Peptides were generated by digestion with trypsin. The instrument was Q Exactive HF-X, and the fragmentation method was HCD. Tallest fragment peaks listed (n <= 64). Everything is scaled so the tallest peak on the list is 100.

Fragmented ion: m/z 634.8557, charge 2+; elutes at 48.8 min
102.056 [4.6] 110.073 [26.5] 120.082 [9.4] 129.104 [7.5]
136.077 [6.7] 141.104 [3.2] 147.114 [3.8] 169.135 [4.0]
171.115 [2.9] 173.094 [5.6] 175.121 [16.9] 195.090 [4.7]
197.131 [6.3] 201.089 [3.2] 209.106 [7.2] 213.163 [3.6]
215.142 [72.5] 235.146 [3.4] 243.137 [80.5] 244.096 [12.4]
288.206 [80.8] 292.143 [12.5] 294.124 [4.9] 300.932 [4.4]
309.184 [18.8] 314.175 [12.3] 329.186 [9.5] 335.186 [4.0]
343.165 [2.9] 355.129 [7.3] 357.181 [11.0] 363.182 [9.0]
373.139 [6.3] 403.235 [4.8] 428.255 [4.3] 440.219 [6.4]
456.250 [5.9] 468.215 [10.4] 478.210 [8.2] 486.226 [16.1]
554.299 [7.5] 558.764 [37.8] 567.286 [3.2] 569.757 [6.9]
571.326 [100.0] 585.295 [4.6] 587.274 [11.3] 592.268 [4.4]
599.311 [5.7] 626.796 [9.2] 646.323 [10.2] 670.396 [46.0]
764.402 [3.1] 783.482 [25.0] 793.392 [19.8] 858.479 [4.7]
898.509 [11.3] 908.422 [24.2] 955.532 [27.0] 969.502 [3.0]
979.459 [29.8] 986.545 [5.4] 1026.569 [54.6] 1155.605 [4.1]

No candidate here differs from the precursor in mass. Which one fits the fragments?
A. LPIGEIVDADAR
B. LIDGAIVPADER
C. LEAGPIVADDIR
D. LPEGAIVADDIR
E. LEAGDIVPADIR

E, namely LEAGDIVPADIR. The b and y ion matches total 3 for A, 3 for B, 9 for C, 4 for D and 14 for E.

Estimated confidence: very strong, 99%
Peaks accounted for: imm E = 102.056 | internal VP-CO = 169.135 | internal EA-CO = 173.094 | y1+ = 175.121 | internal VP = 197.131 | internal EA = 201.089 | internal IV = 213.163 | a2+ = 215.142 | b2+ = 243.137 | internal AGD = 244.096 | y2+ = 288.206 | b3+ = 314.175 | internal AGDI = 357.181 | internal EAGD = 373.139 | y3+ = 403.235 | b5-H2O+ = 468.215 | b5+ = 486.226 | y5-NH3+ = 554.299 | y5+ = 571.326 | b6+ = 599.311 | y6+ = 670.396 | y7+ = 783.482 | y8+ = 898.509 | y9+ = 955.532 | y10+ = 1026.569 | y11+ = 1155.605